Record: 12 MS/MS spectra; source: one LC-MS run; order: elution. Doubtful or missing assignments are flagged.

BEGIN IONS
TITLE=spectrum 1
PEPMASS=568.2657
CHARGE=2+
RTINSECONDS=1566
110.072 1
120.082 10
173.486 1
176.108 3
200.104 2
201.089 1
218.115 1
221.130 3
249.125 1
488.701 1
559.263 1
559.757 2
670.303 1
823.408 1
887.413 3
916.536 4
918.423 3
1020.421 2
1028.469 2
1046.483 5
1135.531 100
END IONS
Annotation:
218.115  y2
887.413  y8
249.125  b2
918.423  b8
1046.483  b9
200.104  y2-H2O
201.089  y2-NH3
823.408  y8-CH4SO
1028.469  b9-H2O
221.130  a2
559.263  precursor-H2O 2+
559.757  precursor-NH3 2+
1135.531  precursor
110.072  immonium H
120.082  immonium F
What it could be:
1) FTNM(ox)AHVTQA	90%

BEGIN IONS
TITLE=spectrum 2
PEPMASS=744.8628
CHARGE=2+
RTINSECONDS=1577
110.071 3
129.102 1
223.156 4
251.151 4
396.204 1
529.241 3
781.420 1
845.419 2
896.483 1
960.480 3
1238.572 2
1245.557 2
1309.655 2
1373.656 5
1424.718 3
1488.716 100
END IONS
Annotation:
960.480  y8
1238.572  y10
251.151  b2
529.241  b4
1245.557  b10
1373.656  b11
845.419  y7-H2O
896.483  y8-CH4SO
396.204  b3-H2O
1309.655  b11-CH4SO
223.156  a2
1488.716  precursor
110.071  immonium H
What it could be:
1) HLYDPKM(ox)QTDKP	90%

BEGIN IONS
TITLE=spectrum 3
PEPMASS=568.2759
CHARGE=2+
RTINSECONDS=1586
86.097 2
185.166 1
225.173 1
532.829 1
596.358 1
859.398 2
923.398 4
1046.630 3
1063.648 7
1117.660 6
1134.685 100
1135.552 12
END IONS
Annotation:
923.398  y8
185.166  a2
86.097  immonium L/I
What it could be:
1) VISEVDGNRM(ox)	60%

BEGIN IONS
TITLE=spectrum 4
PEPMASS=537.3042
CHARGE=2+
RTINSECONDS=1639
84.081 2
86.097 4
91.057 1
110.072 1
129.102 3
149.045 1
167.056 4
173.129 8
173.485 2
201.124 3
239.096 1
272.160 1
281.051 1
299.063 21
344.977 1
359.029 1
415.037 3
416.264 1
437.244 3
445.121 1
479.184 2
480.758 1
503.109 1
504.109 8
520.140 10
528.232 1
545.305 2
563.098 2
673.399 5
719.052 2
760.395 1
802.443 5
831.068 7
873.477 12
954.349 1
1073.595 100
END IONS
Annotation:
416.264  y3
545.305  y4
673.399  y5
802.443  y6
873.477  y7
437.244  y7 2+
201.124  b2
272.160  b3
173.129  a2
1073.595  precursor
84.081  immonium K-NH3
86.097  immonium L/I
What it could be:
1) SLAEKERQL	99%

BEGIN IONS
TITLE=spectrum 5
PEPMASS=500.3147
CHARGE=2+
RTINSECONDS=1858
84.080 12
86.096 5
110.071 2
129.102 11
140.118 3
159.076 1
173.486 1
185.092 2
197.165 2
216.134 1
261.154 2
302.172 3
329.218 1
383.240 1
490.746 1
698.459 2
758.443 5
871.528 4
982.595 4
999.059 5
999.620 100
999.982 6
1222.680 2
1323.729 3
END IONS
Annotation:
302.172  y3
758.443  y7
871.528  y8
329.218  b3
698.459  b6
999.620  precursor
84.080  immonium K-NH3
86.096  immonium L/I
What it could be:
1) KISKIQPSV	90%

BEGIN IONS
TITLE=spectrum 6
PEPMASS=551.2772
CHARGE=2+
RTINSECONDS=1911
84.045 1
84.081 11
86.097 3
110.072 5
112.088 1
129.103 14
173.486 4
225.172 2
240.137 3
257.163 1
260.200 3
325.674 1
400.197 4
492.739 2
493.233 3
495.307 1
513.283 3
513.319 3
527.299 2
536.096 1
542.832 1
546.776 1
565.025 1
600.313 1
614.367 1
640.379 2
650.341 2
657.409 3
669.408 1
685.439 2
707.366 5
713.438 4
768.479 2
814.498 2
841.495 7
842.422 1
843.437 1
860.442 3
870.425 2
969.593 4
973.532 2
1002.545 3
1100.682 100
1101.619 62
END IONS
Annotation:
400.197  b3
513.283  b4
650.341  b5
325.674  b5 2+
707.366  b6
870.425  b7
492.739  b8 2+
84.045  immonium Q-NH3
86.097  immonium L/I
110.072  immonium H
112.088  immonium R-NH3
What it could be:
1) RQDLHGYNV	90%
Probably mixed in: RIKDTVQKL/2 at m/z 550.84, with y2 260.200, b4 513.319, b5 614.367, b6 713.438, b7 841.495, b8 969.593

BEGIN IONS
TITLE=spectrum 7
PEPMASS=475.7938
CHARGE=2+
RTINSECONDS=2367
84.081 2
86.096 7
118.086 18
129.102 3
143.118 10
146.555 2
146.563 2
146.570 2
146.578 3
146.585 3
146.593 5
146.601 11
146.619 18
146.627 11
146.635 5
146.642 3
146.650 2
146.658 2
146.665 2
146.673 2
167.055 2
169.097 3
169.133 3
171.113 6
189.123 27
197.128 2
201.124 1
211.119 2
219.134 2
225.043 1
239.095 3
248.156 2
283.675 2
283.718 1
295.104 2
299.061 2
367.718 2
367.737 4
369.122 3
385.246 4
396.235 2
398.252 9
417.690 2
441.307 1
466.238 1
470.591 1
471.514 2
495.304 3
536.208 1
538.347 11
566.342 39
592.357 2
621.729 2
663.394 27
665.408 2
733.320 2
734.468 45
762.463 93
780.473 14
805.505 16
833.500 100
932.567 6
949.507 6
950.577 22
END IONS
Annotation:
118.086  y1
189.123  y2
385.246  y4
780.473  y8
171.113  b2
398.252  b4
495.304  b5
248.156  b5 2+
566.342  b6
283.675  b6 2+
663.394  b7
762.463  b8
833.500  b9
143.118  a2
538.347  a6
734.468  a8
805.505  a9
950.577  precursor
169.097  PA internal
169.133  PV-CO internal
197.128  PV internal
396.235  ARPA internal
What it could be:
1) AVARPAPVAV	99%

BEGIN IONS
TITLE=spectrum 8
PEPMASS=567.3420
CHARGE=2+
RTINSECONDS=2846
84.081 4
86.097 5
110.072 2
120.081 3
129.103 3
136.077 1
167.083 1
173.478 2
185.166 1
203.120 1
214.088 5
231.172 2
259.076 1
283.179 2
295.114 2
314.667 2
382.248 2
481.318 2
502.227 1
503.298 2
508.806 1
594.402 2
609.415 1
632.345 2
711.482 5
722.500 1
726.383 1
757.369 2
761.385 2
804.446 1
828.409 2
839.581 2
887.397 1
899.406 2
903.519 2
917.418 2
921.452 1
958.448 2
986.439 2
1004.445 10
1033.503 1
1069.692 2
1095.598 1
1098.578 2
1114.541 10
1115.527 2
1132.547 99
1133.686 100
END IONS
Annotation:
231.172  y2
711.482  y7
839.581  y8
295.114  b2
804.446  b7
903.519  b8
508.806  b9 2+
1133.686  precursor
84.081  immonium K-NH3
86.097  immonium L/I
120.081  immonium F
What it could be:
1) FM(ox)KPGKVVLV	90%

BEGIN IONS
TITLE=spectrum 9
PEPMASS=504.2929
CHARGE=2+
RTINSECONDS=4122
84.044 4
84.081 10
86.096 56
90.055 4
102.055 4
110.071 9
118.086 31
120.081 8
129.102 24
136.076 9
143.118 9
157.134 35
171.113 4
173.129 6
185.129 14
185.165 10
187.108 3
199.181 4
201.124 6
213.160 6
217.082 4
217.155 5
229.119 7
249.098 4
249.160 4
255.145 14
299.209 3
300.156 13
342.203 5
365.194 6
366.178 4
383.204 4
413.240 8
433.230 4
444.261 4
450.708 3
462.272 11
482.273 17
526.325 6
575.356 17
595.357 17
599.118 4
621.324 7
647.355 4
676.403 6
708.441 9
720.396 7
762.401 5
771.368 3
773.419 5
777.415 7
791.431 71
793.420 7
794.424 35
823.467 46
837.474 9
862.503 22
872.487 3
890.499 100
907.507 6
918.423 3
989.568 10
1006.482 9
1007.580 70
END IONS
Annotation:
118.086  y1
217.155  y2
433.230  y4
837.474  y7
171.113  b2
299.209  b3
462.272  b4
575.356  b5
676.403  b6
791.431  b7
890.499  b8
444.261  b4-H2O
773.419  b7-H2O
872.487  b8-H2O
143.118  a2
862.503  a8
1007.580  precursor
84.081  immonium K-NH3
86.096  immonium L/I
136.076  immonium Y
What it could be:
1) GLKYITDVV	99%

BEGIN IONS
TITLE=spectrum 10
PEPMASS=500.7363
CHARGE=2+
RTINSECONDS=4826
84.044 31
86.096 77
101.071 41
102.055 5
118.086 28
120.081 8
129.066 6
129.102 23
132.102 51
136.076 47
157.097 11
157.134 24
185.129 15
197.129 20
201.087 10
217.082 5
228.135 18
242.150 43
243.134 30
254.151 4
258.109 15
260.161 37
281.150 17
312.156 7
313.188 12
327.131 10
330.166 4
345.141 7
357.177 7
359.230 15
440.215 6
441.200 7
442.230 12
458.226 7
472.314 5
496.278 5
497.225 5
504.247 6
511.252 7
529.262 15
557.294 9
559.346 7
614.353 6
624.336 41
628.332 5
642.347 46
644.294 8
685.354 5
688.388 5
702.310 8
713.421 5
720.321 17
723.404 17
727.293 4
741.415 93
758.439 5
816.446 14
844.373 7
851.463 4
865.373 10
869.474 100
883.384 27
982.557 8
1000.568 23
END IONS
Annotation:
118.086  y1
281.150  y2
497.225  y4
644.294  y5
844.373  y7
157.097  b2
228.135  b3
357.177  b4
504.247  b5
720.321  b7
883.384  b8
702.310  b7-H2O
865.373  b8-H2O
129.102  a2
84.044  immonium E-H2O
102.055  immonium E
120.081  immonium F
136.076  immonium Y
What it could be:
1) GVAEFSEYV	99%

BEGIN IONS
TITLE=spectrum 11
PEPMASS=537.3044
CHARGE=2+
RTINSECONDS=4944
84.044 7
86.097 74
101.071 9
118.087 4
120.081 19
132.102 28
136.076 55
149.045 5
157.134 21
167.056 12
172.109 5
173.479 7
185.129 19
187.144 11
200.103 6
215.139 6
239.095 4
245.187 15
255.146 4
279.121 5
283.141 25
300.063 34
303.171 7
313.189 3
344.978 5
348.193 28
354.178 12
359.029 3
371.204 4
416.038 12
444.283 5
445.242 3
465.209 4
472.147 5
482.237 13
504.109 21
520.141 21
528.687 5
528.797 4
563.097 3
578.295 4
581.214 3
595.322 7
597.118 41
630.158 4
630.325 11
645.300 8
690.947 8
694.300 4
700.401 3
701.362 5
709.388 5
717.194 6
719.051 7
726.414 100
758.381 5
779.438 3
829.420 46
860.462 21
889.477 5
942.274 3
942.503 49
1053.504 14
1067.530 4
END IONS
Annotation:
132.102  y1
245.187  y2
444.283  y4
726.414  y7
889.477  y8
185.129  b2
348.193  b3
445.242  b4
630.325  b6
701.362  b7
829.420  b8
942.503  b9
709.388  y7-NH3
157.134  a2
528.797  precursor-NH3 2+
172.109  QA-CO internal
200.103  QA internal
283.141  PGQ internal
313.189  AQL internal
354.178  PGQA internal
482.237  PGQAQ internal
595.322  PGQAQL internal
84.044  immonium Q-NH3
86.097  immonium L/I
101.071  immonium Q
136.076  immonium Y
What it could be:
1) ALYPGQAQLL	99%

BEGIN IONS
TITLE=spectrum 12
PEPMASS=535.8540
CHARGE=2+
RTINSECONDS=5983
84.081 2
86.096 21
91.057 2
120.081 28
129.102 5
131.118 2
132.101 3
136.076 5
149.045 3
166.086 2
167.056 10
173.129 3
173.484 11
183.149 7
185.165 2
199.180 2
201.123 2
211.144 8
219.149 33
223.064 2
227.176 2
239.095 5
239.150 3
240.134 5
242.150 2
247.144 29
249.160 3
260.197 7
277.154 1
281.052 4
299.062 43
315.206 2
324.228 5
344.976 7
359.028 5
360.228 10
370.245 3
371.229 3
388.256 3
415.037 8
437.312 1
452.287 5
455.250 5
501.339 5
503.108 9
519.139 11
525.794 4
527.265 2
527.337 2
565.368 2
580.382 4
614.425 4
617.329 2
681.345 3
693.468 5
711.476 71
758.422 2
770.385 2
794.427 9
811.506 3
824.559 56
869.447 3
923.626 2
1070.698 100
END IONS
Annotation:
132.101  y1
260.197  y2
388.256  y3
501.339  y4
614.425  y5
711.476  y6
824.559  y7
923.626  y8
247.144  b2
360.228  b3
811.506  b7
370.245  y3-H2O
371.229  y3-NH3
219.149  a2
527.337  precursor-NH3 2+
1070.698  precursor
183.149  LP-CO internal
199.180  IL-CO internal
211.144  LP internal
227.176  IL internal
242.150  LQ internal
324.228  LPI internal
437.312  LPIL internal
452.287  PILQ internal
580.382  PILQK internal
84.081  immonium K-NH3
86.096  immonium L/I
120.081  immonium F
What it could be:
1) FVLPILQKL	99%

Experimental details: organism=Homo sapiens. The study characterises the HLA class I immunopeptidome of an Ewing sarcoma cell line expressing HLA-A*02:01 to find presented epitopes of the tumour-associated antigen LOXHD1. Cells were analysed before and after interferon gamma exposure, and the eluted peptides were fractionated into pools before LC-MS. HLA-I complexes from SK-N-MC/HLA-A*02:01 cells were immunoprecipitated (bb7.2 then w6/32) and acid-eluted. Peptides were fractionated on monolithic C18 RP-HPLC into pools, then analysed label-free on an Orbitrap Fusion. Experimental condition: run type: fraction series; strain: SK-N-MC expressing HLA-A*02:01; material: cells; health: Ewing sarcoma; treatment: untreated; extract: HLA class I peptides (bb7.2 immunoprecipitation); fraction: 3. Prep note: protease digestion skipped. Run on Orbitrap Fusion.